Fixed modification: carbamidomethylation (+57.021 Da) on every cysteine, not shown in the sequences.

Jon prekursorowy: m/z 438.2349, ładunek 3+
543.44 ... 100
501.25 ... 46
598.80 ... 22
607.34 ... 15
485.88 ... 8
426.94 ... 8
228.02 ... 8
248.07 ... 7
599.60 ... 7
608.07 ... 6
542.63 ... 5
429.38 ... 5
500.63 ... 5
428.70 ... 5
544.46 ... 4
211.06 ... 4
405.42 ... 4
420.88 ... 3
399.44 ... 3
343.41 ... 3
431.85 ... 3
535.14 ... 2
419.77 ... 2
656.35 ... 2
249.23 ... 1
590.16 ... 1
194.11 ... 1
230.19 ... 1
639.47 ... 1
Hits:
#1 VQDAVQQHQQK(+4) | 0.80
Measured neutral mass: 1311.683 Da
Identified fragments:
b3	343.41
y8 2+	485.88
y9 2+	543.44
y10-H2O 2+ or y10-NH3 2+	598.80
y10 2+	607.34

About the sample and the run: Species: Homo sapiens. SILAC (light/medium/heavy) GFP-Trap IP, SDS-PAGE, ten gel slices, in-gel trypsin digestion, nanoLC on LTQ Orbitrap Elite, CID in ion trap. The sample: strain: Flp-In T-REx 293; material: cells; time: 3 h induction. Protease used: trypsin. The measurements were made on LTQ Orbitrap Elite. Fragment m/z values are accurate only to about 0.5.